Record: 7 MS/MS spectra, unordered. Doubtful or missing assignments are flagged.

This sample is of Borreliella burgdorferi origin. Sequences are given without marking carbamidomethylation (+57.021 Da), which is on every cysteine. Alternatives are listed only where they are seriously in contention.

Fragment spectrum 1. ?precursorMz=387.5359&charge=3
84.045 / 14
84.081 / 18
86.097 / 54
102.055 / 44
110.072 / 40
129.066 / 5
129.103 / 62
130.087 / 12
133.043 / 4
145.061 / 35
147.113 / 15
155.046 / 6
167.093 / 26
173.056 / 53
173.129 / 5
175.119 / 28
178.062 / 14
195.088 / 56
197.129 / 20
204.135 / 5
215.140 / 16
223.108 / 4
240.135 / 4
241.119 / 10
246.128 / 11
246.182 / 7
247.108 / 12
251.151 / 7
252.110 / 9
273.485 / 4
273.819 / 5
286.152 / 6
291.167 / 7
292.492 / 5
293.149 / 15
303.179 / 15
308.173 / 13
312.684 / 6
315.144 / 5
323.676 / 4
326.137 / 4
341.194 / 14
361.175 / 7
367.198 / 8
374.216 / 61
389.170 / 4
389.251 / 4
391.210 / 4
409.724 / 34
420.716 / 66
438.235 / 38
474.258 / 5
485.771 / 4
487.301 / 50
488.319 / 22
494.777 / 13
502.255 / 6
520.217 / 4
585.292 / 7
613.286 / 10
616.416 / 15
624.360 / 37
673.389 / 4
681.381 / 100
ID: [Acetyl]-EIGHGHLAQR as its M+1 isotope
Match probability: 0.90
Other contenders: none found
Mods: acetylation on the N-terminus
Chemical formula: C49H78N18O15
Peak labels:
84.045: imm E-H2O
86.097: imm L/I
102.055: imm E
110.072: imm H
167.093: GH-CO internal
175.119: y1
195.088: GH internal
251.151: HL internal
252.110: GHG internal
273.485: y7+++
273.819: y7+++ iso1
286.152: y2-NH3
292.492: y8+++
303.179: y2
308.173: IGH internal
312.684: y5++
341.194: y6++
374.216: y3
389.170: GHGH internal
409.724: y7++
438.235: y8++
487.301: y4
494.777: y9++
624.360: y5
681.381: y6

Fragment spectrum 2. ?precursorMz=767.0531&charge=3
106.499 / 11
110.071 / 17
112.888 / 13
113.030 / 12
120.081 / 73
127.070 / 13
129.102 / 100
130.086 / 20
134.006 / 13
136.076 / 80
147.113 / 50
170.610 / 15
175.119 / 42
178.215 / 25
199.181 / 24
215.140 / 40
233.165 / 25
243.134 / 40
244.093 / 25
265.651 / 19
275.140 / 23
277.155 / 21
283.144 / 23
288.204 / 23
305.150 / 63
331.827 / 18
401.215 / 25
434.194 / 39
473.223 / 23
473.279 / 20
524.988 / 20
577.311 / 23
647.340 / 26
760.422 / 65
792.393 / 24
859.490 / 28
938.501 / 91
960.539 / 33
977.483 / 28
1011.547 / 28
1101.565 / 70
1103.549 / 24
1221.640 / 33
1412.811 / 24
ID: no confident match

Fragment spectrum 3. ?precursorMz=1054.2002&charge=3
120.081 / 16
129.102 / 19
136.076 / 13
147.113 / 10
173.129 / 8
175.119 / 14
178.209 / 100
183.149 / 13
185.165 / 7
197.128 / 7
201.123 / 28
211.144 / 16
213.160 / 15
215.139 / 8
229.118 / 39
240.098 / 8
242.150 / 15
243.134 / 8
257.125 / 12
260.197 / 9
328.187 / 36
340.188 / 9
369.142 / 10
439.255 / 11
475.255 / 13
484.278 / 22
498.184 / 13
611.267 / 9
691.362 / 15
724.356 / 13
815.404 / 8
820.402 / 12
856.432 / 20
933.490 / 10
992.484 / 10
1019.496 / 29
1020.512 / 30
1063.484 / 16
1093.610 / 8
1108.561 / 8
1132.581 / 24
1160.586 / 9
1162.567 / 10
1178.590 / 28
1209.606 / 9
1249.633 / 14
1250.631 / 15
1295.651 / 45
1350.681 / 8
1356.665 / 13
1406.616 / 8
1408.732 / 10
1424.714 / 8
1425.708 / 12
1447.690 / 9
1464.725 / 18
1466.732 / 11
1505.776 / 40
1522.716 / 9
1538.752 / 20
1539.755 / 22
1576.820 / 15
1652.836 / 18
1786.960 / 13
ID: none found

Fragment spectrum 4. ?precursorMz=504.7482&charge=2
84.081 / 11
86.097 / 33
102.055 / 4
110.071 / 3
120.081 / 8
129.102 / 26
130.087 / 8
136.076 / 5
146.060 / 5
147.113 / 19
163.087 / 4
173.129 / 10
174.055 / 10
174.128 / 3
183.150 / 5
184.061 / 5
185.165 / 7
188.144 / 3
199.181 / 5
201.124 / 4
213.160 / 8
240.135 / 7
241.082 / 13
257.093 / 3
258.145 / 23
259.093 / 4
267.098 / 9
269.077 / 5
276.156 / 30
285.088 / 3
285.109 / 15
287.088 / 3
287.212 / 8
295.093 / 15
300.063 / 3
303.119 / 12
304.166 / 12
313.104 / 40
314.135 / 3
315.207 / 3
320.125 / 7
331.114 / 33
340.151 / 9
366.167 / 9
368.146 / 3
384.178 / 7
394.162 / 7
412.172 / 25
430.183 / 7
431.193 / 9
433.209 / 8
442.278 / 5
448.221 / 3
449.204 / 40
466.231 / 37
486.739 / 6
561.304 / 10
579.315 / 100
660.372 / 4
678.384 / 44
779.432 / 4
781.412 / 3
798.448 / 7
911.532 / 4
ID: no peptide assigned

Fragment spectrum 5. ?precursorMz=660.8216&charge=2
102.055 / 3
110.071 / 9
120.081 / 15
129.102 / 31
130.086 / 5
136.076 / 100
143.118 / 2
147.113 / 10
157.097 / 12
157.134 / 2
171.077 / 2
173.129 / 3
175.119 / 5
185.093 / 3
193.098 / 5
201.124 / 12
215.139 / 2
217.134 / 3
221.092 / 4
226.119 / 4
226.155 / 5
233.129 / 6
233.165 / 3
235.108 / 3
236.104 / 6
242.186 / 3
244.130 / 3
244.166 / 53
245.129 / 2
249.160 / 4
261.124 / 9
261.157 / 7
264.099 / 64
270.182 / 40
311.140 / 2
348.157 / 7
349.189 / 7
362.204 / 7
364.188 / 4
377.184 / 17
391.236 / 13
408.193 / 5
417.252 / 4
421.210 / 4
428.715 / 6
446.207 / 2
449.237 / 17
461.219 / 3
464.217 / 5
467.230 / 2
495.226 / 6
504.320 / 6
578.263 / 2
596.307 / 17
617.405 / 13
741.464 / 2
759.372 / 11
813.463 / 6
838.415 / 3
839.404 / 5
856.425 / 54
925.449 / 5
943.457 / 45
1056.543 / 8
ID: [Acetyl]-GYLSPYFSTNK as its M+2 isotope
Match probability: 0.99
Other contenders: none found
Mods: acetylation on the N-terminus
Chemical formula: C62H87N13O19
Peak labels:
120.081: imm F
129.102: y1-H2O
130.086: y1-NH3
136.076: imm Y
147.113: y1
157.097: SP-CO internal
173.129: LS-CO internal
185.093: SP internal
201.124: LS internal
233.129: PY-CO internal
235.108: a2
244.130: y2-NH3
261.124: PY internal
261.157: y2
311.140: YF internal
348.157: SPY internal
362.204: y3
364.188: YLS internal
408.193: PYF internal
428.715: y7++
449.237: y4
495.226: SPYF internal
596.307: y5
759.372: y6
838.415: y7-H2O
839.404: y7-NH3
856.425: y7
925.449: y8-H2O
943.457: y8
1056.543: y9

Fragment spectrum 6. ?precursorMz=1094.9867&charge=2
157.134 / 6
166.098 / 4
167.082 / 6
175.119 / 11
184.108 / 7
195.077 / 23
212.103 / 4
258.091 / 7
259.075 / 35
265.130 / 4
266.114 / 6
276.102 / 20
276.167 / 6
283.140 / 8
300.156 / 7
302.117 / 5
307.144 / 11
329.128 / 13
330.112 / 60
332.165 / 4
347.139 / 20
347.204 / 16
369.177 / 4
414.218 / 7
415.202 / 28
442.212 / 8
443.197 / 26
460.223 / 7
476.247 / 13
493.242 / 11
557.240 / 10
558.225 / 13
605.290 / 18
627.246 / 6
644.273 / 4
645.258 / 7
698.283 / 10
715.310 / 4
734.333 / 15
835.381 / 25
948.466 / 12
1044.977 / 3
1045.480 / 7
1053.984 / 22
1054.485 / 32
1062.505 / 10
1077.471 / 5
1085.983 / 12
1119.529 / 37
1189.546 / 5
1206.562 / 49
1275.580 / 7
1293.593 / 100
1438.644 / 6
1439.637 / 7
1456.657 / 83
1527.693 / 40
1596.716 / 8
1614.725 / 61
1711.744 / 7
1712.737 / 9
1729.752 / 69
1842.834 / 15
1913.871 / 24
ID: QM[Oxidation]AIDSAYSSGNLTEEEATR
Match probability: 0.99
Other contenders: none found
Mods: oxidation on M2
Chemical formula: C88H141N25O38S
Peak labels:
175.119: y1
212.103: b2-CH4SO
258.091: b2-H2O
259.075: b2-NH3
276.102: b2
276.167: y2
283.140: b3-CH4SO
300.156: AID internal
329.128: b3-H2O
330.112: b3-NH3
332.165: M[Oxidation]AI internal
347.139: b3
347.204: y3
442.212: b4-H2O
443.197: b4-NH3
460.223: b4
476.247: y4
557.240: b5-H2O
558.225: b5-NH3
605.290: y5
644.273: b6-H2O
645.258: b6-NH3
715.310: b7-H2O
734.333: y6
835.381: y7
948.466: y8
1045.480: y9-NH3
1062.505: y9
1085.983: parent-H2O++
1119.529: y10
1206.562: y11
1275.580: y12-H2O
1293.593: y12
1439.637: y13-NH3
1456.657: y13
1527.693: y14
1596.716: y15-H2O
1614.725: y15
1711.744: y16-H2O
1712.737: y16-NH3
1729.752: y16

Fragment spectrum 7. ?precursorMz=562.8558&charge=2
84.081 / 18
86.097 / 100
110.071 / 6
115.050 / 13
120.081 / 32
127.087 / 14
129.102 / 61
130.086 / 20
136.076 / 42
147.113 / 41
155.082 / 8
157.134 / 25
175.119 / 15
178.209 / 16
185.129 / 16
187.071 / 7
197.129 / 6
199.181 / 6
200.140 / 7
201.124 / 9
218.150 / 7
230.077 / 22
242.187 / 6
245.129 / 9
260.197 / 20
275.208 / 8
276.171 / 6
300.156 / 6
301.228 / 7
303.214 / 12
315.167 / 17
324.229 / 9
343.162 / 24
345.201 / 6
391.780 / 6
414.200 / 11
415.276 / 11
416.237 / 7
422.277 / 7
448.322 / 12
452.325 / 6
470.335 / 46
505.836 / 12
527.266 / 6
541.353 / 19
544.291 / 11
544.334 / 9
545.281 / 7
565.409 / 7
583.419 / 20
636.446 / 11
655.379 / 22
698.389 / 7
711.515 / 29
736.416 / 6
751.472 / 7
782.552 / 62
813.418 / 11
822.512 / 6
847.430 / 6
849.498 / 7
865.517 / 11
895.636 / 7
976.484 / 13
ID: [Acetyl]-ADIAKLPLLK as its M+1 isotope
Match probability: 0.90
Other contenders: none found
Mods: acetylation on the N-terminus
Chemical formula: C53H94N12O14
Peak labels:
84.081: imm K-NH3
86.097: imm L/I
129.102: y1-H2O
130.086: y1-NH3
147.113: y1
242.187: y2-H2O
260.197: y2
300.156: DIA internal
324.229: LPL internal
391.780: y7++
448.322: y8++
452.325: y4-H2O
470.335: y4
505.836: y9++
583.419: y5
711.515: y6
782.552: y7
895.636: y8